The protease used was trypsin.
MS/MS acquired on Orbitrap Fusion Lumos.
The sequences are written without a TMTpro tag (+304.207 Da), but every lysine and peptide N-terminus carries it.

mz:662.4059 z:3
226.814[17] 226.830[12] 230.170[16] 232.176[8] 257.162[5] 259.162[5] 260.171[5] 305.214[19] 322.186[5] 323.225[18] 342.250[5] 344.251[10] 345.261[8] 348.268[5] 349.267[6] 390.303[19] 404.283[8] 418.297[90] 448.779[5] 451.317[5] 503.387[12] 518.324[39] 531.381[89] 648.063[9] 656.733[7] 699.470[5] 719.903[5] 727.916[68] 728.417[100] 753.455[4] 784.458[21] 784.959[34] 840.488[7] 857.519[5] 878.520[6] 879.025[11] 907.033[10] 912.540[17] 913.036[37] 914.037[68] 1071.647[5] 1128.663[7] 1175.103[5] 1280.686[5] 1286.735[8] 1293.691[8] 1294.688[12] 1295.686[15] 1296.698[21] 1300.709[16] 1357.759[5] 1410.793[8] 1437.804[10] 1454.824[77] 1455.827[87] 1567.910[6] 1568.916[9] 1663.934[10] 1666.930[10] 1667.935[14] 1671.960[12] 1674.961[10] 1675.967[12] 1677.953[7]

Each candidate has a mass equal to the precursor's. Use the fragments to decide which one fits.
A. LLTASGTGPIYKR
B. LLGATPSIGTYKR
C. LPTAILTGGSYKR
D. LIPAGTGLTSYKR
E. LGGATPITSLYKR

Candidate D: LIPAGTGLTSYKR. The counts of b and y ions that match are 6 for A, 7 for B, 4 for C, 11 for D and 4 for E.

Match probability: 99%
Annotated peaks:
* 305.214 = cleaved tag
* 390.303 = a1
* 418.297 = b1
* 503.387 = a2
* 531.381 = b2
* 656.733 = p-NH3³⁺
* 699.470 = b4
* 727.916 = y11²⁺
* 728.417 = y11²⁺ 13C
* 753.455 = y3-NH3
* 784.458 = y12²⁺
* 784.959 = y12²⁺ 13C
* 840.488 = y4-NH3
* 857.519 = y4
* 1071.647 = y6
* 1128.663 = y7
* 1286.735 = y9
* 1437.804 = y11-NH3
* 1454.824 = y11
* 1455.827 = y11 13C
* 1567.910 = y12
* 1568.916 = y12 13C